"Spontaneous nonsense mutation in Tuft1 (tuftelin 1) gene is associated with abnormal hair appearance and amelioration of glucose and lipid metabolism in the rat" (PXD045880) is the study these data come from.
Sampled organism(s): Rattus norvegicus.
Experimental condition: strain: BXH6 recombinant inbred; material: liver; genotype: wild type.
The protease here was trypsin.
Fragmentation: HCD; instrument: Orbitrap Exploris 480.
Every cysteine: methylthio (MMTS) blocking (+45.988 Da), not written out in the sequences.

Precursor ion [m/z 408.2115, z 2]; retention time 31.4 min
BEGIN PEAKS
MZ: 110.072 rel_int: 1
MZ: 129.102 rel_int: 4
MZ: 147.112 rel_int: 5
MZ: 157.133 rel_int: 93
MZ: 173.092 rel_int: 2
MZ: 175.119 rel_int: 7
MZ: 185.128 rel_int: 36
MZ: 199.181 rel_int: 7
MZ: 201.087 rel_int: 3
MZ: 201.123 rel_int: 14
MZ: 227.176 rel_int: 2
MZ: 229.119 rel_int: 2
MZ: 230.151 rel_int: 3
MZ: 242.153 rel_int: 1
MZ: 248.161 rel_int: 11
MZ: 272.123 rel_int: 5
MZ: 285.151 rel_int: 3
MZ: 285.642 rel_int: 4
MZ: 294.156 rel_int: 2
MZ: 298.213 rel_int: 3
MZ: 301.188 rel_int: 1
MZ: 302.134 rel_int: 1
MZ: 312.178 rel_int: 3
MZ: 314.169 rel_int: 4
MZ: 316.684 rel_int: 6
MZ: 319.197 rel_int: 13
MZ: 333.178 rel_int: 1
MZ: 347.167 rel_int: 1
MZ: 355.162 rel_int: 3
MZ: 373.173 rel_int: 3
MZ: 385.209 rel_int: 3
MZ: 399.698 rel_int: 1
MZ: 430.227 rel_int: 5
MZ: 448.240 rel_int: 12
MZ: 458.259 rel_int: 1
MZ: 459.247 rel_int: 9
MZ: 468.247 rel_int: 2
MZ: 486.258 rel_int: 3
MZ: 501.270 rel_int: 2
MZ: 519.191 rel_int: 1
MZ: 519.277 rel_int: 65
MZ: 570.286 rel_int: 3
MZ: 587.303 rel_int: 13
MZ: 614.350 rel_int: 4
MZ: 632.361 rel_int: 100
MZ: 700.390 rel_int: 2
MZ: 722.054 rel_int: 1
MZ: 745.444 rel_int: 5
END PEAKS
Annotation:
y1	147.112
y2	248.161
y3	319.197
y5	587.303
y5(2+)	294.156
y6	700.390
b2	229.119
y1-H2O	129.102
y2-H2O	230.151
y3-H2O	301.188
y5-H2O(2+)	285.151
y5-NH3(2+)	285.642
a2	201.123
precursor-NH3(2+)	399.698
Imm-H	110.072
Candidate: DIHMATK, probability 90%
Elemental formula: C34H58N10O11S
Precursor mass error: +9.5 ppm
Matched intensity: 17%
Bonds covered: 5 of 6
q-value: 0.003